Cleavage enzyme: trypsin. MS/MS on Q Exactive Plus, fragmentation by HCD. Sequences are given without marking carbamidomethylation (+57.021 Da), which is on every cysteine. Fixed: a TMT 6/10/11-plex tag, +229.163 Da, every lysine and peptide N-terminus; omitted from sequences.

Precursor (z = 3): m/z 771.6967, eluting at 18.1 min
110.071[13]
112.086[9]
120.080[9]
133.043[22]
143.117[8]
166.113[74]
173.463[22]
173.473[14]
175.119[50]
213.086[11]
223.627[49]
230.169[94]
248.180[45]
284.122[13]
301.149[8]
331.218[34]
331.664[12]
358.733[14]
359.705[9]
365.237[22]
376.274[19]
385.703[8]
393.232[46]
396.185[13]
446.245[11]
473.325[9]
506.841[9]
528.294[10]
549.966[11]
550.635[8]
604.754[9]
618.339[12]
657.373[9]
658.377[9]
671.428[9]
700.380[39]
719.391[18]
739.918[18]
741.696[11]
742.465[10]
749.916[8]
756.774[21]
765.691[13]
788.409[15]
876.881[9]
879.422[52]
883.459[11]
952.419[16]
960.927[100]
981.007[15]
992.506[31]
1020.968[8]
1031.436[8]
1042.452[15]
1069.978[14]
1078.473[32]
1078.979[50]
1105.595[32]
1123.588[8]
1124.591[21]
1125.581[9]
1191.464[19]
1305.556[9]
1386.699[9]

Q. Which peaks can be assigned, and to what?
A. 175.119 = y1 +R | 331.218 = y2 +R | 166.113 = y2++ | 446.245 = y3 +D | 223.627 = y3++ | 331.664 = y5++ +TD | 396.185 = y6++ +E | 604.754 = y9++ +CQE | 876.881 = y14++ | 960.927 = y16++ +PA | 393.232 = b1 +Y | 618.339 = b4 +PAG | 719.391 = b5 +T | 879.422 = b6 +C | 992.506 = b7 +I | 1105.595 = b8 +L | 1069.978 = b16++ | 1031.436 = y8-NH3 | 1191.464 = y9-NH3 | 952.419 = y16-NH3++ | 365.237 = a1 | 765.691 = parent-H2O+++ | 112.086 = imm R-NH3 | 133.043 = imm C(cam) | 230.169 = cleaved tag

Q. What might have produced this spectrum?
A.
1. YPAGTCILCQEETDDRR | 99%

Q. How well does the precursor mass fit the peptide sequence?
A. Computed m/z 771.6982, giving -2.0 ppm error.